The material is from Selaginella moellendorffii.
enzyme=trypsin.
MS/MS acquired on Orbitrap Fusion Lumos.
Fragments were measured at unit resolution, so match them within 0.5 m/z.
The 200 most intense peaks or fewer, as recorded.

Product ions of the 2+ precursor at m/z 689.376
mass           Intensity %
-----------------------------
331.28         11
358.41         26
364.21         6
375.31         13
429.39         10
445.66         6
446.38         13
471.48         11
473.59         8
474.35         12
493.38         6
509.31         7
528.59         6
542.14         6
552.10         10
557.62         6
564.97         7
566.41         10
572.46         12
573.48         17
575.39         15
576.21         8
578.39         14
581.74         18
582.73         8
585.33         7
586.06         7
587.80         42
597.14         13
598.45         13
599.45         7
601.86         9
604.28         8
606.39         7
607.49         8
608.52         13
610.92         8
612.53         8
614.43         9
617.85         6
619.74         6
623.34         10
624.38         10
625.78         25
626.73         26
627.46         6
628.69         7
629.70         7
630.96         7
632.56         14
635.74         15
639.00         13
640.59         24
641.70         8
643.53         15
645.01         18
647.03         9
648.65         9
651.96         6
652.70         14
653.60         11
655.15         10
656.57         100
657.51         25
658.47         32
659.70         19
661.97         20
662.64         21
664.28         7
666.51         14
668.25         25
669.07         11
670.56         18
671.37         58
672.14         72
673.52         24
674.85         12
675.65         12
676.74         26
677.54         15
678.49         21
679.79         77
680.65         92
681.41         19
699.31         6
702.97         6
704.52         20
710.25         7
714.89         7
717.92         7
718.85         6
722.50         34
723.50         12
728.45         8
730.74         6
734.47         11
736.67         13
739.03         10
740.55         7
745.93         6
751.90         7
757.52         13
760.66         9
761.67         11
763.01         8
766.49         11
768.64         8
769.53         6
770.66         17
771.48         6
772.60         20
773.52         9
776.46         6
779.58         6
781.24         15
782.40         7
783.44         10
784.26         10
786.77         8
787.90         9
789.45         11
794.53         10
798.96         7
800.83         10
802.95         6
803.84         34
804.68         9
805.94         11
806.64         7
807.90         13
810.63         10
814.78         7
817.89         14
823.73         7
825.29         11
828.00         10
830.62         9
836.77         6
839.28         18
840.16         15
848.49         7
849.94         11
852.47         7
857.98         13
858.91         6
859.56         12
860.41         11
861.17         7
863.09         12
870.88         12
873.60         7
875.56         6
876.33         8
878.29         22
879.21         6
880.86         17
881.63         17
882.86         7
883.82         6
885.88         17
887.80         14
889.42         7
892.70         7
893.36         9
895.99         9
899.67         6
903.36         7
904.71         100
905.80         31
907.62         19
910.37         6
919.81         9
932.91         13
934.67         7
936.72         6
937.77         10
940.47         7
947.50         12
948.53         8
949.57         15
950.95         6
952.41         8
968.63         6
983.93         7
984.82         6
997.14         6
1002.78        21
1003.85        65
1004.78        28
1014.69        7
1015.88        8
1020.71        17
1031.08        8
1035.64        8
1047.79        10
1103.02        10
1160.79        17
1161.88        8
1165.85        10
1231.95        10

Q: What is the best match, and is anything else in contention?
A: AGFVVTM[+15.9949]PDLIAK
P(correct): 0.99

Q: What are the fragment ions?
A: b4 = 375.31, y6 = 656.57, y6 iso1 = 657.51, precursor-H2O++ = 680.65, b7-H2O = 704.52, b7 = 722.50, b7 iso1 = 723.50, y8 = 904.71, y8 iso1 = 905.80, b9 = 934.67, y9 = 1003.85, y9 iso1 = 1004.78, b10 = 1047.79, b11 = 1160.79, b11 iso1 = 1161.88